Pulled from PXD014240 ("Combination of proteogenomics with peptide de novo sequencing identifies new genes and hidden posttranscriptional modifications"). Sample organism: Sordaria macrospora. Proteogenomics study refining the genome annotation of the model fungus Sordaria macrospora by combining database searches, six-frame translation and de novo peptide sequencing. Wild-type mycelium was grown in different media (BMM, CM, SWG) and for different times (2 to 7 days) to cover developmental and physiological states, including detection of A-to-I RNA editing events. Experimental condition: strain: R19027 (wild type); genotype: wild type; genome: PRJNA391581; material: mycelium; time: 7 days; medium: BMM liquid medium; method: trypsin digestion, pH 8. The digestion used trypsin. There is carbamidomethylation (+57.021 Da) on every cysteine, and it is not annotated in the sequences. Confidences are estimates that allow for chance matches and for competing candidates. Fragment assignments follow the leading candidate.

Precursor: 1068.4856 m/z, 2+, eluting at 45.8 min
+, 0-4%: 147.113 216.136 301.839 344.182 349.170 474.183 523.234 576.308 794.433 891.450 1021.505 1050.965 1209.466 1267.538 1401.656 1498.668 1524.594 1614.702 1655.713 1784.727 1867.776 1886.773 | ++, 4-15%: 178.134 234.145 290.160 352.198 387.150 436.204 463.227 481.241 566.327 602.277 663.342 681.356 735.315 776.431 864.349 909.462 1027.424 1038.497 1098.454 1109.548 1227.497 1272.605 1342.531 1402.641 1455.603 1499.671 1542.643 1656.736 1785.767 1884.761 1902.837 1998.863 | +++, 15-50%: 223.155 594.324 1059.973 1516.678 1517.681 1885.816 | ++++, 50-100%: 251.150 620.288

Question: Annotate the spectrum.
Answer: 147.113 y1 +K | 234.145 y2 +S | 349.170 y3 +D | 436.204 y4 +S | 523.234 y5 +S | 620.288 y6 +P | 735.315 y7 +D | 864.349 y8 +E | 1027.424 y9 +Y | 1098.454 y10 +A | 1227.497 y11 +E | 1342.531 y12 +D | 1455.603 y13 +I | 1542.643 y14 +S | 1655.713 y15 +L | 1885.816 y17 +TE | 251.150 b2 +HL | 352.198 b3 +T | 481.241 b4 +E | 594.324 b5 +L | 681.356 b6 +S | 794.433 b7 +I | 909.462 b8 +D | 1038.497 b9 +E | 1109.548 b10 +A | 1272.605 b11 +Y | 1401.656 b12 +E | 1516.678 b13 +D | 1902.837 b17 | 216.136 y2-H2O | 602.277 y6-H2O | 1867.776 y17-H2O | 463.227 b4-H2O | 576.308 b5-H2O | 663.342 b6-H2O | 776.431 b7-H2O | 891.450 b8-H2O | 1498.668 b13-H2O | 223.155 a2 | 566.327 a5 | 1059.973 p-NH3²⁺ | 344.182 internal LTE | 387.150 internal DPSS | 474.183 internal PSSDS | 1517.681 b13 iso1

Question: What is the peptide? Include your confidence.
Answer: HLTELSIDEAYEDPSSDSK, 0.99

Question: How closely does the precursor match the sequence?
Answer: Theoretical m/z 1068.4844; mass error +1.1 ppm.

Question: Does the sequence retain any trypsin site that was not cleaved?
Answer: No.

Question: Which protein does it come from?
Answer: Proteasome subunit beta (SMACR_00313, A0A8S9A878), residues 98 to 116.

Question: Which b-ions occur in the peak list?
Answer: b2, b3, b4, b5, b6, b7, b8, b9, b10, b11, b12, b13 and b17.